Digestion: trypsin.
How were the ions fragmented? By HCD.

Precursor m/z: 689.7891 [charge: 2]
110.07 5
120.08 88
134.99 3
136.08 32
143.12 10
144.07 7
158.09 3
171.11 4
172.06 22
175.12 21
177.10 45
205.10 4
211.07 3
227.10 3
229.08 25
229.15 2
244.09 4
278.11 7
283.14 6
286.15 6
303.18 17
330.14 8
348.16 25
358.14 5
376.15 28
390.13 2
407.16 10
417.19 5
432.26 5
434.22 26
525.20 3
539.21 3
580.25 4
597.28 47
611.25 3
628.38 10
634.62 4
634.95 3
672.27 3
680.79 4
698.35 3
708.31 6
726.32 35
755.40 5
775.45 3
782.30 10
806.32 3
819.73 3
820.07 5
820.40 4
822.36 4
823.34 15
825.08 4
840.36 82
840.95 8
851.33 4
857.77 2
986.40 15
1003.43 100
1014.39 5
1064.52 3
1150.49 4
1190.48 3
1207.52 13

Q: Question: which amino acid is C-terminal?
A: Residue: arginine (R).

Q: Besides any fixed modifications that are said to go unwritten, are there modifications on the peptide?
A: Yes, namely acetylation on the N-terminus.

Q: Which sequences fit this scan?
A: [Acetyl]-EGFYNEYMQR, probability 99%

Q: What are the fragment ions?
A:
- imm. F, 120.08
- imm. Y, 136.08
- a(1), 144.07
- y(1)-NH3, 158.09
- b(1), 172.06
- y(1), 175.12
- internal GF-CO, 177.10
- internal GF, 205.10
- b(2)-H2O, 211.07
- b(2), 229.08
- internal NE, 244.09
- internal YN, 278.11
- y(2)-NH3, 286.15
- y(2), 303.18
- a(3), 348.16
- b(3)-H2O, 358.14
- b(3), 376.15
- internal YNE, 407.16
- y(3)-NH3, 417.19
- y(3), 434.22
- b(4), 539.21
- y(4)-NH3, 580.25
- y(4), 597.28
- parent-H2O^2+, 680.79
- y(5)-H2O, 708.31
- y(5), 726.32
- b(6), 782.30
- y(6)-NH3, 823.34
- y(6), 840.36
- y(7)-NH3, 986.40
- y(7), 1003.43
- y(8), 1150.49
- y(9), 1207.52

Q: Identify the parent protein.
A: Phosphoethanolamine/phosphocholine phosphatase (PHOSPHO1, Q8TCT1), residues 65 to 74.